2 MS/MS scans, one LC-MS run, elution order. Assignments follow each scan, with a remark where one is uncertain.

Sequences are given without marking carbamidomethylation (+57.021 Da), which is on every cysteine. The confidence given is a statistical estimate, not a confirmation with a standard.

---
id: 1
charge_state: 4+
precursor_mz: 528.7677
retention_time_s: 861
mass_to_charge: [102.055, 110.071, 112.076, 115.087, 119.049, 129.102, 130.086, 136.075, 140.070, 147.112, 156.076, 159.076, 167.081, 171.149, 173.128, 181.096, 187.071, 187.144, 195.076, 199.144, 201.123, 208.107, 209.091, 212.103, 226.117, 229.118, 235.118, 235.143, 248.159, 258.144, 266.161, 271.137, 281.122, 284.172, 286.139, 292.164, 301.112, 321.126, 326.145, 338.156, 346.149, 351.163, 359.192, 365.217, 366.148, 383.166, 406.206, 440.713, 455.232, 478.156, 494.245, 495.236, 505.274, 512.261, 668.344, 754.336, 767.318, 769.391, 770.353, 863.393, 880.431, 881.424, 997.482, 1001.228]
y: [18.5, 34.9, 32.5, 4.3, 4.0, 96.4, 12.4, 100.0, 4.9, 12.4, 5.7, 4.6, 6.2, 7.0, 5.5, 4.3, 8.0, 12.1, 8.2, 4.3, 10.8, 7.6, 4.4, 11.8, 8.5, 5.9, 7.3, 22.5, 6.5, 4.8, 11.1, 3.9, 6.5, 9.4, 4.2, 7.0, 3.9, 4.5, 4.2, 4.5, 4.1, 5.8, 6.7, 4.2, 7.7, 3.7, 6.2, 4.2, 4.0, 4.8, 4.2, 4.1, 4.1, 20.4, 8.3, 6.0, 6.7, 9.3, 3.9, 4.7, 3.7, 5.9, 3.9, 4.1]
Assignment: VYKNPNNGEVVETK[+27.9949]GGNHK
ID confidence: possible, 40%
Ions assigned: imm(Y) (136.075) | y1-H2O (129.102) | imm(H) (110.071) | a2 (235.143) | y5 (512.261) | imm(E) (102.055) | y1 (147.112) | y1-NH3 (130.086) | y2-H2O (266.161) | y2 (284.172) | y7 (769.391) | y6 (668.344) | int. GGNH (366.148) | int. YKN (406.206) | y8-H2O^2 (440.713) | int. NPN (326.145) | int. GEV (286.139) | b4 (505.274) | y4 (455.232) | int. K[+27.9949]GG (271.137) | int. NGE (301.112) | y8-H2O (880.431) | int. PNNG (383.166)

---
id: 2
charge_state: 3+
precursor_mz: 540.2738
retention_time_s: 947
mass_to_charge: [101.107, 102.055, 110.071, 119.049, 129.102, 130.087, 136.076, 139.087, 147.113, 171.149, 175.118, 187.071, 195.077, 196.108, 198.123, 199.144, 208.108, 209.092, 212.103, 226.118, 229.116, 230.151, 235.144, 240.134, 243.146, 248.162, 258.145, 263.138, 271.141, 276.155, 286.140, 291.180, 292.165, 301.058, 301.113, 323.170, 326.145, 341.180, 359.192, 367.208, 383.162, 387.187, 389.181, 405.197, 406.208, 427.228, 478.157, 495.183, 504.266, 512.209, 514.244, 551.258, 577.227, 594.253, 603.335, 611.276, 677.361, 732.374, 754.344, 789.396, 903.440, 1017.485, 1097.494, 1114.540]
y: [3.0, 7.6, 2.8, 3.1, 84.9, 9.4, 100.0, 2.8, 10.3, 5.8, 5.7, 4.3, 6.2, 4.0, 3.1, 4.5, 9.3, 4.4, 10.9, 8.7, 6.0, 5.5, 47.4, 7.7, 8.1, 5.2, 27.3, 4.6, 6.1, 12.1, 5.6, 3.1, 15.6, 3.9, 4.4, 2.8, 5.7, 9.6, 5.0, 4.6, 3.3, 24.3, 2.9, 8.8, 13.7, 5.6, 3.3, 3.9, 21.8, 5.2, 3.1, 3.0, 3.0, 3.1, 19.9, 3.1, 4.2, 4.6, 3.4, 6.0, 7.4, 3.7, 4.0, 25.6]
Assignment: VYKNPNNGEVVET[+27.9949]K
ID confidence: probable, 90%
From protein: MvaT DNA-binding domain-containing protein (PA2667, Q9I0H1)
Ions assigned: imm(Y) (136.076) | y1-H2O (129.102) | a2 (235.144) | y2-H2O (258.145) | y10 (1114.540) | y3-H2O (387.187) | y4 (504.266) | y5 (603.335) | int. YK (292.165) | int. YKN (406.208) | y2 (276.155) | int. NP (212.103) | y1 (147.113) | y1-NH3 (130.087) | y3 (405.197) | int. KN (243.146) | imm(E) (102.055) | y8 (903.440) | int. EV (229.116) | y7 (789.396) | int. VV-CO (171.149) | int. NPN (326.145) | int. GEV (286.140) | int. PNNGE (512.209) | b2 (263.138) | y6 (732.374) | int. VV (199.144) | int. NGE (301.113) | int. GE (187.071) | y9 (1017.485) | int. PNNGEV (611.276) | imm(K) (101.107)

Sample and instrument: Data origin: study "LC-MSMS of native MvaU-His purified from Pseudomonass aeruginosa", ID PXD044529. The sample analysed here came from Pseudomonas aeruginosa PAO1. Phosphorylation sites of chromosomally His-tagged MvaU were determined in Pseudomonas aeruginosa MPAO1 overexpressing components of the KKP prophage module. The question is how the kinases PfkA and PfkB and the phosphatase PfpC change MvaU phosphorylation. MvaU-His purified by Ni-NTA, in-gel trypsin digestion after reduction and alkylation, peptides resuspended in 2% acetonitrile/0.1% formic acid, LC-MS/MS on Q Exactive. Experimental condition: strain: MPAO1 mvaU-His; material: purified MvaU-His protein (gel band). For digestion, trypsin was used. Run on Q Exactive.